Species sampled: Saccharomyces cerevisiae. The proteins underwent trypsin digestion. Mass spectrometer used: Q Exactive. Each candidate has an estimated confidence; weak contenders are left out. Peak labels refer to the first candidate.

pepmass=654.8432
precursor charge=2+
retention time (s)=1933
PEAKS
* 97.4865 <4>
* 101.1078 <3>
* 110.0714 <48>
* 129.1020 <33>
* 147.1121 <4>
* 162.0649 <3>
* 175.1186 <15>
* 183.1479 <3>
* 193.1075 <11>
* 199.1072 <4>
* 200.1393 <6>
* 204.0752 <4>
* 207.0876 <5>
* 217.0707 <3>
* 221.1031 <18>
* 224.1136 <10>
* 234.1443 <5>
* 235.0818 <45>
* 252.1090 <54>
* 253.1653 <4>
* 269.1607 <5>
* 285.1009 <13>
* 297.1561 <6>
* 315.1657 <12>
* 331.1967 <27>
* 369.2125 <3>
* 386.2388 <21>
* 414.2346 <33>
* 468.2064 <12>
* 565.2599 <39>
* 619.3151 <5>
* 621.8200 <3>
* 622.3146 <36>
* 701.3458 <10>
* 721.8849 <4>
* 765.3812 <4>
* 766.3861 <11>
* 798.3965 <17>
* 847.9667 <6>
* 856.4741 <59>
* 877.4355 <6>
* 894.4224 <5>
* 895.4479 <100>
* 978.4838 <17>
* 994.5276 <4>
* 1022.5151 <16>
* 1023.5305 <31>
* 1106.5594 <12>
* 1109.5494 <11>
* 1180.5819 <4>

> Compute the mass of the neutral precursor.
1307.672 Da; that is (m/z − 1.00728) times 2.

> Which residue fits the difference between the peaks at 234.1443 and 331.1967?
Spacing 97.0524 -> proline (P), residue mass 97.0528.

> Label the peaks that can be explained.
101.1078 is a1, 129.1020 is y1-H2O, 147.1121 is y1, 200.1393 is b2, 234.1443 is y2, 297.1561 is b3-H2O, 315.1657 is b3, 331.1967 is y3, 386.2388 is a4, 414.2346 is b4, 468.2064 is internal-PPSAD, 565.2599 is internal-PPPSAD, 701.3458 is y7, 798.3965 is y8, 877.4355 is y9-H2O, 895.4479 is y9, 978.4838 is b10, 994.5276 is y10, 1109.5494 is y11, 1180.5819 is y12

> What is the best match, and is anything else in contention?
KADVPPPSADPSK, secure

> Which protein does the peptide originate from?
Suppressor protein STM1 (STM1, P39015), residues 34 to 46.

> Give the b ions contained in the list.
b2, b3, b4 and b10.